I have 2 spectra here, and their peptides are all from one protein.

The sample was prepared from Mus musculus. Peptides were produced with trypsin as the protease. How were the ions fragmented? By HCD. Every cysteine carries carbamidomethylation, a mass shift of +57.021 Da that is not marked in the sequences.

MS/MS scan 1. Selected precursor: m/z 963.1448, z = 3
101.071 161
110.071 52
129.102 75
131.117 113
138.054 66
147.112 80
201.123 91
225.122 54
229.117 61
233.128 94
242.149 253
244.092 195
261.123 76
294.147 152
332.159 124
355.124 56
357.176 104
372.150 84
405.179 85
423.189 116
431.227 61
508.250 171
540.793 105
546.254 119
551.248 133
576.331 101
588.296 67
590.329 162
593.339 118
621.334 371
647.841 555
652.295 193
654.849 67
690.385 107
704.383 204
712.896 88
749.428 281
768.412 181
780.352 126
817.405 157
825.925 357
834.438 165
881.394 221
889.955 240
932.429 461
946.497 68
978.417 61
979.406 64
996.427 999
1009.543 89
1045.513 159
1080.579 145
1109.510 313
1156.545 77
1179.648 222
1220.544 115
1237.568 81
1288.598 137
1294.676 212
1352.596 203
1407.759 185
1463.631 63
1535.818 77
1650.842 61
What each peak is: y1+ +K 147.112 | y2+ +M[Oxidation] 294.147 | y3+ +E 423.189 | y4+ +Q 551.248 | y5+ +T 652.295 | y6+ +Q 780.352 | y7+ +T 881.394 | y8+ +N[Deamidated] 996.427 | y9+ +I 1109.510 | y10+ +Q 1237.568 | y11+ +D 1352.596 | b2+ +LQ 242.149 | b4+ +EH 508.250 | b5+ +L 621.334 | b6+ +K 749.428 | b8+ +PY 1009.543 | b9+ +A 1080.579 | b9++ 540.793 | b10+ +V 1179.648 | b10++ 590.329 | b11+ +D 1294.676 | b11++ 647.841 | b12+ +L 1407.759 | b12++ 704.383 | b13+ +Q 1535.818 | b13++ 768.412 | b14+ +D 1650.842 | b14++ 825.925 | b15++ +Q 889.955 | b16++ +I 946.497 | y1-H2O+ 129.102 | y3-H2O+ 405.179 | y5-CH4SO+ 588.296 | y8-CH4SO+ 932.429 | y8-H2O+ 978.417 | y8-NH3+ 979.406 | y9-CH4SO+ 1045.513 | y9-H2O++ 546.254 | y10-NH3+ 1220.544 | y11-CH4SO+ 1288.598 | y12-NH3+ 1463.631 | b2-NH3+ 225.122 | b14-NH3++ 817.405 | a5+ 593.339 | DL-CO internal 201.123 | DL internal 229.117 | PY-CO internal 233.128 | QD internal 244.092 | PY internal 261.123 | PYA internal 332.159 | DLQ internal 357.176 | QDQ internal 372.150 | PYAV internal 431.227 | Q immonium 101.071 | H immonium 110.071
Top candidate: LQEHLKPYAVDLQDQIN[Deamidated]TQTQEM[Oxidation]K [98%]

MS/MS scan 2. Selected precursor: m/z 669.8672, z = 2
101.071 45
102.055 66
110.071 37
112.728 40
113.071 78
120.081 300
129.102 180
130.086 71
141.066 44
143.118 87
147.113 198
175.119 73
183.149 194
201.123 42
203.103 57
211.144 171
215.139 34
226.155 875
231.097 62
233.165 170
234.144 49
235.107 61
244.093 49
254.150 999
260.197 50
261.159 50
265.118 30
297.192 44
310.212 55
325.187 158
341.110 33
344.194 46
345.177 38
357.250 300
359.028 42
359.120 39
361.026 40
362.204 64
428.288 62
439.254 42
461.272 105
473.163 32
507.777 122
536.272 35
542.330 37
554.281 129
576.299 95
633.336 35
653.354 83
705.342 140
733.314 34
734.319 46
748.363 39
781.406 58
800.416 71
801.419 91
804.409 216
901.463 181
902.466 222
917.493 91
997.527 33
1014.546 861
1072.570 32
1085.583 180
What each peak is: y1+ +K 147.113 | y2+ +S 234.144 | y3+ +Q 362.204 | y4+ +V 461.272 | y5+ +D 576.299 | y6+ +E 705.342 | y7+ +V 804.409 | y8+ +L 917.493 | y9+ +P 1014.546 | y9++ 507.777 | y10+ +A 1085.583 | b1+ +[Delta:H(2)C(2)]-N 141.066 | b2+ +L 254.150 | b3+ +A 325.187 | y1-H2O+ 129.102 | y1-NH3+ 130.086 | y3-H2O+ 344.194 | y3-NH3+ 345.177 | y9-NH3+ 997.527 | a1+ 113.071 | a2+ 226.155 | a3+ 297.192 | PL-CO internal 183.149 | PL internal 211.144 | PLV internal 310.212 | PLVE internal 439.254 | PLVED internal 554.281 | PLVEDV internal 653.354 | Q immonium 101.071 | E immonium 102.055
Top candidate: [Delta:H(2)C(2)]-NLAPLVEDVQSK [85%]

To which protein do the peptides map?
Apolipoprotein A-IV (Apoa4, P06728).

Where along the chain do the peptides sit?
LQEHLKPYAVDLQDQINTQTQEMK (131-154), NLAPLVEDVQSK (266-277).

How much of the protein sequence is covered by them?
The coverage comes to 36 of 395 residues, or 9%.